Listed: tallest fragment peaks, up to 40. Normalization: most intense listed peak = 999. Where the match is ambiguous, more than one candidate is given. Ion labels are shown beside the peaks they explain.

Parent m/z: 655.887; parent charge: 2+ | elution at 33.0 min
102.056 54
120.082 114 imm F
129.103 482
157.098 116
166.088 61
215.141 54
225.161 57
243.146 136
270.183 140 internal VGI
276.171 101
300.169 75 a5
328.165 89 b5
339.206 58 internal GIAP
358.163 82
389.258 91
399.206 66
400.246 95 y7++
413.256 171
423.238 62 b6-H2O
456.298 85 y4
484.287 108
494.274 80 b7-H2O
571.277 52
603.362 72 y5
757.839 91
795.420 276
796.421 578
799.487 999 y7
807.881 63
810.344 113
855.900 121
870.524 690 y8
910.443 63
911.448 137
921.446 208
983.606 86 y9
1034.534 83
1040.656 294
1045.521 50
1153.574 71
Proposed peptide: GGGVGIAPVFPIAR (prob. 0.90)
PTMs: none
Peptide ends: one end was not made by the enzyme
Residues the ladder does not order: G1-G5, P8-V9, P11-R14

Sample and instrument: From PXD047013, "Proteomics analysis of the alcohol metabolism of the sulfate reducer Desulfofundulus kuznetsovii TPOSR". Derived from Desulfofundulus sp. TPOSR. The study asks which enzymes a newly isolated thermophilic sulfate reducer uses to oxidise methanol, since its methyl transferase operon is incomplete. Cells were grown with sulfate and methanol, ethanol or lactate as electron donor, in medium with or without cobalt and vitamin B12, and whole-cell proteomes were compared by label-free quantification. The sample: strain: TPOSR (DSM 110707); genome: GCF_011393055.1; material: cells; time: mid-exponential phase. Digestion of the proteins employed trypsin. Which instrument and fragmentation? Orbitrap Exploris 480 and HCD.